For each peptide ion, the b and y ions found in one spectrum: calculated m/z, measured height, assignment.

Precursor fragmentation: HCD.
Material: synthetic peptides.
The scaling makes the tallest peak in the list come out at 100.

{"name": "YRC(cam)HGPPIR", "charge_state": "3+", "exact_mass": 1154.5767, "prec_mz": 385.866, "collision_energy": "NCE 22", "mzs": [175.119, 241.658, 270.169, 309.134, 337.645, 338.698, 385.256, 482.309, 491.240, 496.764, 539.330, 617.261, 674.283], "intensities": [26, 51, 25, 44, 100, 8, 86, 79, 15, 36, 53, 45, 35], "annotation": ["y1", "y4^2", "y5^2", "b4^2", "b5^2", "y6^2", "y3", "y4", "b8^2", "y8^2", "y5", "b4", "b5"]}

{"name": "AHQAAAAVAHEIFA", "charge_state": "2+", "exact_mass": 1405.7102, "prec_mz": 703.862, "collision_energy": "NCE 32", "mzs": [209.103, 237.123, 337.162, 408.199, 464.741, 464.748, 479.236, 529.262, 550.273, 585.804, 616.309, 621.310, 668.344, 687.346, 720.379, 791.416, 928.475, 928.489, 999.526, 1070.563], "intensities": [100, 15, 35, 12, 29, 29, 12, 76, 19, 11, 9, 11, 12, 9, 13, 19, 7, 7, 5, 6], "annotation": ["b2", "y2", "b3", "b4", "b10^2", "y9^2", "b5", "b11^2", "b6", "b12^2", "y5", "b7", "y13^2", "y6", "b8", "b9", "b10", "y9", "y10", "y11"]}

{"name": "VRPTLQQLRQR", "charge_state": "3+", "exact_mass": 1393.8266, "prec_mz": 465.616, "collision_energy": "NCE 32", "mzs": [175.119, 227.642, 256.177, 286.685, 303.178, 348.214, 414.744, 454.277, 459.279, 471.286, 521.809, 546.835, 567.361, 570.336, 572.363, 610.865, 695.420, 700.421, 823.478], "intensities": [19, 1, 12, 1, 4, 3, 2, 14, 1, 4, 6, 5, 11, 100, 3, 4, 5, 3, 2], "annotation": ["y1", "b4^2", "b2", "y4^2", "y2", "b6^2", "y6^2", "b4", "y3", "y7^2", "y8^2", "b9^2", "b5", "y9^2", "y4", "b10^2", "b6", "y5", "b7"]}

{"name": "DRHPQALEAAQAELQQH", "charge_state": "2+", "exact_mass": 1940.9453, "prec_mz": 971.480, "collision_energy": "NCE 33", "mzs": [156.077, 272.135, 284.135, 409.194, 412.194, 474.238, 506.247, 509.757, 525.278, 545.275, 609.305, 634.306, 644.823, 654.321, 705.343, 709.345, 725.358, 765.887, 818.427, 829.916, 853.416, 893.945, 913.966, 924.453, 947.469, 995.490, 1018.506, 1089.544, 1217.602, 1288.639, 1417.682, 1530.766], "intensities": [100, 18, 16, 26, 14, 6, 2, 11, 16, 10, 24, 10, 22, 9, 8, 35, 9, 10, 14, 11, 2, 10, 8, 3, 18, 5, 8, 10, 5, 6, 10, 5], "annotation": ["y1", "b2", "y2", "b3", "y3", "b8^2", "b4", "b9^2", "y4", "b10^2", "b11^2", "b5", "b12^2", "y5", "b6", "b13^2", "y6", "b14^2", "b7", "b15^2", "y7", "b16^2", "y16^2", "y8", "b8", "y9", "b9", "b10", "b11", "b12", "b13", "b14"]}

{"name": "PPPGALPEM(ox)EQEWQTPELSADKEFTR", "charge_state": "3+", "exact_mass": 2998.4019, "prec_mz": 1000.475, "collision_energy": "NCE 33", "mzs": [175.119, 195.113, 276.167, 292.166, 340.690, 349.187, 420.224, 423.235, 433.722, 477.238, 533.308, 533.780, 552.278, 630.361, 646.828, 680.373, 697.352, 759.404, 795.400, 866.437, 906.439, 953.469, 1035.482, 1066.553, 1163.540, 1234.058, 1292.648, 1393.696, 1403.155, 1451.682, 1478.662, 1521.754, 1707.834, 1836.876], "intensities": [10, 8, 5, 1, 1, 6, 14, 15, 1, 5, 79, 8, 11, 2, 28, 55, 7, 11, 12, 12, 6, 35, 9, 22, 5, 2, 100, 24, 1, 1, 2, 7, 3, 2], "annotation": ["y1", "b2", "y2", "b3", "y5^2", "b4", "b5", "y3", "y7^2", "y8^2", "b6", "y9^2", "y4", "b7", "y11^2", "y5", "y12^2", "b8", "y6", "y7", "b9", "y8", "b10", "y9", "b11", "y20^2", "y11", "y12", "y24^2", "y25^2", "b13", "y13", "y14", "y15"]}

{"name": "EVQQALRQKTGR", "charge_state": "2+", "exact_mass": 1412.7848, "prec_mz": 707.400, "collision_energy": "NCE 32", "mzs": [175.119, 229.118, 232.140, 333.188, 357.177, 461.283, 465.286, 529.315, 556.273, 589.342, 591.833, 593.344, 642.878, 669.357, 825.458, 929.564, 1081.611, 1239.680], "intensities": [60, 10, 19, 26, 15, 17, 13, 17, 18, 32, 9, 13, 100, 14, 23, 8, 15, 31], "annotation": ["y1", "b2", "y2", "y3", "b3", "y4", "y8^2", "y9^2", "b5", "y5", "b10^2", "y10^2", "y11^2", "b6", "b7", "y8", "b9", "b11"]}

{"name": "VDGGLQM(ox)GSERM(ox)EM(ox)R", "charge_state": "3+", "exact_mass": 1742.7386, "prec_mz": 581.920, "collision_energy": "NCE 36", "mzs": [175.119, 215.103, 272.124, 322.154, 329.146, 377.670, 451.197, 485.708, 514.218, 651.765, 708.307, 736.818, 765.329, 822.842], "intensities": [30, 100, 21, 41, 12, 3, 5, 3, 26, 35, 10, 4, 39, 45], "annotation": ["y1", "b2", "b3", "y2", "b4", "y5^2", "y3", "y7^2", "y8^2", "y10^2", "y11^2", "y12^2", "y13^2", "y14^2"]}

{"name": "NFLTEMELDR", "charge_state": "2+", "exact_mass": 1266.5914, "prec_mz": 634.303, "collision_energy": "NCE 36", "mzs": [175.119, 262.119, 290.146, 375.203, 403.230, 476.250, 532.273, 663.313, 792.356, 893.403, 1006.487, 1153.556], "intensities": [42, 33, 7, 25, 13, 2, 13, 37, 31, 100, 70, 1], "annotation": ["y1", "b2", "y2", "b3", "y3", "b4", "y4", "y5", "y6", "y7", "y8", "y9"]}